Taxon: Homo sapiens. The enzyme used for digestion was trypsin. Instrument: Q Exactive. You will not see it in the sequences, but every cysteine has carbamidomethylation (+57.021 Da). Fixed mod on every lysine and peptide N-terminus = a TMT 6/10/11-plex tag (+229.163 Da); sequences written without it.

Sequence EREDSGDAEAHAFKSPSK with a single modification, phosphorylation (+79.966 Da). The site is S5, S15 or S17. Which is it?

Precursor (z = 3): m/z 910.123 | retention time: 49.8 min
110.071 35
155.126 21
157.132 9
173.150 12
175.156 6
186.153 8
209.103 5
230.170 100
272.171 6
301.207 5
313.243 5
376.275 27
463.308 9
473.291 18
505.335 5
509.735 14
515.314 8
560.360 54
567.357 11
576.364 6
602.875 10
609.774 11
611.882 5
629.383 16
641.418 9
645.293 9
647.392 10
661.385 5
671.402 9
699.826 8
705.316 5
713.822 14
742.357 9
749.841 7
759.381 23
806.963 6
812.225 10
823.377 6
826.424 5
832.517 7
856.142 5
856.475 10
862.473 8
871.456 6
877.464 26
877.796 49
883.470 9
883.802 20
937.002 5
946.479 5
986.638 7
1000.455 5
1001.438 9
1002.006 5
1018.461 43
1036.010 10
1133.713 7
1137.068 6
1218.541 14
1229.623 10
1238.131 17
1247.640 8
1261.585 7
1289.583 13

Ion(s) y_2 at 463.308 and y_3 at 560.360: match for S15, no match for S17. What is seen for b_7^2+ at 509.735, b_7 at 1018.461 and b_9 at 1218.541 fits S15 and does not fit S5. Answer: S15 (EREDSGDAEAHAFKS[Phospho]PSK).

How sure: 99%
What each peak is:
230.170: cleaved tag
560.360: y_3
877.796: parent-H3PO4^3+ iso1
1018.461: b_7
110.071: imm. H
376.275: y_1
877.464: parent-H3PO4^3+
759.381: b_4
629.383: y_4-H3PO4
509.735: b_7^2+
1218.541: b_9
713.822: b_11^2+
1289.583: b_10
567.357: y_6-H3PO4^2+
609.774: b_9^2+
602.875: y_7-H3PO4^2+
1036.010: b_15-H3PO4^2+
671.402: y_8-H3PO4^2+
645.293: b_10^2+
1001.438: b_7-NH3
742.357: b_4-NH3
463.308: y_2
515.314: b_2
986.638: y_5-H3PO4
1261.585: a_10
1133.713: y_6-H3PO4
806.963: y_11-H3PO4^2+
272.171: y_3-NH3^2+
505.335: int FK
1000.455: b_7-H2O
705.316: b_11-NH3^2+
209.103: int AH